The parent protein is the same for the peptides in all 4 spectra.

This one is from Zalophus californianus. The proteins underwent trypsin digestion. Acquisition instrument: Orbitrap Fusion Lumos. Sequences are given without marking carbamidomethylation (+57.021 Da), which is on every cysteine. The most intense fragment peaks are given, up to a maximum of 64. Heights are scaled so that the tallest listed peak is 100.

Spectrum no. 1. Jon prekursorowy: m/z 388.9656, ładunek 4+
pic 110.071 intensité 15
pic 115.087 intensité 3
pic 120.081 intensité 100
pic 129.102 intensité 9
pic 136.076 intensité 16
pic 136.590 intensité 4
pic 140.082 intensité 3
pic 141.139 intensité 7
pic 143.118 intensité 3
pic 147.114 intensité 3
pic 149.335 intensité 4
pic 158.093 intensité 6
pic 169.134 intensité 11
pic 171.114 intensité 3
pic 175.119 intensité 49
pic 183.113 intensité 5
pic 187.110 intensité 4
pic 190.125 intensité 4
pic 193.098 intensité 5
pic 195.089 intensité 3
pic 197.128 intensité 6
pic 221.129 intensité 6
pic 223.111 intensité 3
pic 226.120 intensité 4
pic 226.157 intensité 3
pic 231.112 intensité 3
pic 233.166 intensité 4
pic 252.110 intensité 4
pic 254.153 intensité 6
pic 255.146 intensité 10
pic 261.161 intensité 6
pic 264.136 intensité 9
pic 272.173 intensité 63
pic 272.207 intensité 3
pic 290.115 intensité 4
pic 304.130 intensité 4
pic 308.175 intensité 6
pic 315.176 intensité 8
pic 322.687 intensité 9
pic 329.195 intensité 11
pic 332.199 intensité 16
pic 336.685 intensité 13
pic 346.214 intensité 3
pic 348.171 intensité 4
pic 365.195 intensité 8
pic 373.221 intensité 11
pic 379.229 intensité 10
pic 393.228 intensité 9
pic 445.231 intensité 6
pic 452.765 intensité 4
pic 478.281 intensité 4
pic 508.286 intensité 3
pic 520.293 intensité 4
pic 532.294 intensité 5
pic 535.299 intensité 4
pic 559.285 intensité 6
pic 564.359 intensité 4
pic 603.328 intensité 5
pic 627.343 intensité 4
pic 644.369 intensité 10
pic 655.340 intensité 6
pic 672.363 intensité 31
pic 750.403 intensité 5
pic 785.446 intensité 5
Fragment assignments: {"120.081": "imm. F", "272.173": "y2", "175.119": "y1", "672.363": "b6", "110.071": "imm. H", "336.685": "b6++", "373.221": "y3", "644.369": "a6", "255.146": "y2-NH3", "393.228": "b7++", "365.195": "b3", "261.161": "internal IF", "308.175": "internal HLG", "445.231": "internal HLGH", "655.340": "b6-NH3", "158.093": "y1-NH3", "603.328": "y5-H2O", "785.446": "b7", "750.403": "y6-H2O", "520.293": "y4", "136.590": "y2++", "535.299": "b5", "252.110": "internal NH", "478.281": "b4", "348.171": "b3-NH3", "233.166": "internal IF-CO", "508.286": "b9-H2O++", "195.089": "internal GH", "171.114": "internal LG", "143.118": "internal LG-CO"}
Putative peptide: LNHLGHIFTFTPR
Confidence: high, 99%

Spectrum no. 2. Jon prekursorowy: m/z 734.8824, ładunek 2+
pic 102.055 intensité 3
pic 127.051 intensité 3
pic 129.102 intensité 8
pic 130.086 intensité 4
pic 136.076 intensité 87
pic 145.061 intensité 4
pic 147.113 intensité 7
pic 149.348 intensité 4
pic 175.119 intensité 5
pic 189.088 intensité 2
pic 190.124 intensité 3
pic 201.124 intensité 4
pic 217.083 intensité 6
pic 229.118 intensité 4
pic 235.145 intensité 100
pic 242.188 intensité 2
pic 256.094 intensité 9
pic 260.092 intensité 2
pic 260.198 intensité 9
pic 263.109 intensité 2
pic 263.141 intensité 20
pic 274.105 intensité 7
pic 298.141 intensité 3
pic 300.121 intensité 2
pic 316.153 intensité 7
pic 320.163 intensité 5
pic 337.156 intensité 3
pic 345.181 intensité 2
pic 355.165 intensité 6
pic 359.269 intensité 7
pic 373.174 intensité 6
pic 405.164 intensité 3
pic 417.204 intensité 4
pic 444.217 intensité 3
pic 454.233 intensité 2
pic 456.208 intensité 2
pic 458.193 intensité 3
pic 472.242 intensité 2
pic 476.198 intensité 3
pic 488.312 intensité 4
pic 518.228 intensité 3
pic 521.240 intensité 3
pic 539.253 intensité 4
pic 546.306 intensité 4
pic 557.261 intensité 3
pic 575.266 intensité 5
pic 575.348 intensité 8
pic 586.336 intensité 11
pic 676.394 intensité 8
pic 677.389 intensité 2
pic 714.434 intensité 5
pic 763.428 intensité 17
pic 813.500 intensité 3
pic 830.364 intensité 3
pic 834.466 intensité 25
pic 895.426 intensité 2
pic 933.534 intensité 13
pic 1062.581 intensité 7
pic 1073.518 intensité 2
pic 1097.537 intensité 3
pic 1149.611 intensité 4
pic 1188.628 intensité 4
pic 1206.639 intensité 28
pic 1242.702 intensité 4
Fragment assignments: {"235.145": "a2", "136.076": "imm. Y", "1206.639": "y12", "834.466": "y8", "263.141": "b2", "763.428": "y7", "933.534": "y9", "256.094": "internal GSE-H2O", "260.198": "y2", "129.102": "y1-H2O", "575.348": "y5", "676.394": "y6", "147.113": "y1", "316.153": "internal SEV", "359.269": "y3", "1062.581": "y10", "274.105": "internal GSE", "373.174": "internal VGSE", "217.083": "internal SE", "320.163": "b3", "1149.611": "y11", "488.312": "y4", "201.124": "internal EV-CO", "130.086": "y1-NH3", "229.118": "internal EV", "145.061": "internal GS", "1188.628": "y12-H2O", "417.204": "internal TSEV", "298.141": "internal SEV-H2O", "405.164": "internal STSE", "518.228": "b5-H2O", "127.051": "internal GS-H2O", "102.055": "imm. E", "189.088": "internal ST", "242.188": "y2-H2O"}
Putative peptide: YVGSEVASTSEVLK
Confidence: high, 99%

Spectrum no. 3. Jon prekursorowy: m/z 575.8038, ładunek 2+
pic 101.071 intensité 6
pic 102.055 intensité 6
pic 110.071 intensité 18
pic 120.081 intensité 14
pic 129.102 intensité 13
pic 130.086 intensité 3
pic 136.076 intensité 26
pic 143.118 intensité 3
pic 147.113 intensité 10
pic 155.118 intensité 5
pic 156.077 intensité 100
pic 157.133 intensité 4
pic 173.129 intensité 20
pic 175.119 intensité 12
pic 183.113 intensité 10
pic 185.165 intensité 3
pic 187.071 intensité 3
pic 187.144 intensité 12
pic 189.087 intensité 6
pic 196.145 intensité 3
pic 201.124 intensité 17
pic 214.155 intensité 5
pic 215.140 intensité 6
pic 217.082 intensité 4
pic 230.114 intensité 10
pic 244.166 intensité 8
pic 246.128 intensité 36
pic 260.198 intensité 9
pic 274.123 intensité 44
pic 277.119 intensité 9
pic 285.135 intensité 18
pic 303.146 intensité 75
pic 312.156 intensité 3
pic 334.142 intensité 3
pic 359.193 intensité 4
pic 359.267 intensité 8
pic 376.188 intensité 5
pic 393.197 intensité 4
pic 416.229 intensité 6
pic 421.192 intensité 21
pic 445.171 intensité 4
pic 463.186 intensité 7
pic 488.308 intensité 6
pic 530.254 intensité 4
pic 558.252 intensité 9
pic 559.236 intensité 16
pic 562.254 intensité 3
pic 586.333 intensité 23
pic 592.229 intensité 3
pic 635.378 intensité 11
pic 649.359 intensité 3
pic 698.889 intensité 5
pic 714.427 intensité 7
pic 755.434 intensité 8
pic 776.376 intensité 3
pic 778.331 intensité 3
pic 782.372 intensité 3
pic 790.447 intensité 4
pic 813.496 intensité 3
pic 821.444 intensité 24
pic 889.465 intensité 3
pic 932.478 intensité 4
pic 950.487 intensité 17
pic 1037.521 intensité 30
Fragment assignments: {"1037.521": "y9", "821.444": "y7", "173.129": "a2", "950.487": "y8", "201.124": "b2", "120.081": "imm. F", "129.102": "y1-H2O", "635.378": "y5", "147.113": "y1", "183.113": "b2-H2O", "260.198": "y2", "359.267": "y3", "463.186": "internal EGEF", "102.055": "imm. E", "488.308": "y4", "376.188": "internal FEV", "932.478": "y8-H2O", "130.086": "y1-NH3", "334.142": "internal GEF", "312.156": "b3-H2O"}
Putative peptide: LSEGEFEVLK
Confidence: high, 99%

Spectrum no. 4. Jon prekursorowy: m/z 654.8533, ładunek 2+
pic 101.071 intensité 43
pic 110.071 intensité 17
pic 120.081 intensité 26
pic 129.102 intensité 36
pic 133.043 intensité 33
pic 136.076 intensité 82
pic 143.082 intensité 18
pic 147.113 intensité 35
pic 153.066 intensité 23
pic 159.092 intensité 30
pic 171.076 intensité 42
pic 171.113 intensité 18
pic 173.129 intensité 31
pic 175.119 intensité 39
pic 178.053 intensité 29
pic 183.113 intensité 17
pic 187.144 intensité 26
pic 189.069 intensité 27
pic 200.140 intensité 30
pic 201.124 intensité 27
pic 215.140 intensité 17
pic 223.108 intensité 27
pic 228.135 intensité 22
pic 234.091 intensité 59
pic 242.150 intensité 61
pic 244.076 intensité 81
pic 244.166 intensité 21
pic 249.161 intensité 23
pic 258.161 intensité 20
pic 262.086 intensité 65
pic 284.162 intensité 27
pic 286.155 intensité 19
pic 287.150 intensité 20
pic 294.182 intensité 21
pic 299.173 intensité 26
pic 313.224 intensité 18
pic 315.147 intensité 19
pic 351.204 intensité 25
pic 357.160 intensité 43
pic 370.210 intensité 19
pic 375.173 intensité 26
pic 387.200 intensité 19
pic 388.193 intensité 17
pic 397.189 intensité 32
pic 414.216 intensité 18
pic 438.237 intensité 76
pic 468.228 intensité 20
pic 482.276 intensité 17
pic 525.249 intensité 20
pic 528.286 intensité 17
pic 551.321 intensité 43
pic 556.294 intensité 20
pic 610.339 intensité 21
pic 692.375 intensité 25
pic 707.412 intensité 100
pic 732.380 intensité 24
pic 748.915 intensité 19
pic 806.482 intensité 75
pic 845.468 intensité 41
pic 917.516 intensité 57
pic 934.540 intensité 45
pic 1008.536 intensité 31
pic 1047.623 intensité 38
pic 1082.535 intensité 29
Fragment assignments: {"707.412": "y7", "244.076": "b2-H2O", "438.237": "y4", "806.482": "y8", "262.086": "b2", "242.150": "internal IQ", "234.091": "a2", "917.516": "y9-NH3", "934.540": "y9", "357.160": "b3-H2O", "101.071": "imm. Q", "551.321": "y5", "1047.623": "y10", "129.102": "y1-H2O", "147.113": "y1", "133.043": "a1", "173.129": "internal IS-CO", "200.140": "internal QV-CO", "201.124": "internal IS", "187.144": "internal TI-CO", "375.173": "b3", "120.081": "imm. F", "351.204": "y3", "228.135": "internal QV", "294.182": "y2", "215.140": "internal TI", "183.113": "internal IS-H2O"}
Putative peptide: CTIQVGVISGFK
Confidence: high, 99%

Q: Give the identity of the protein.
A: von Willebrand factor (VWF, A0A6J2D4I9).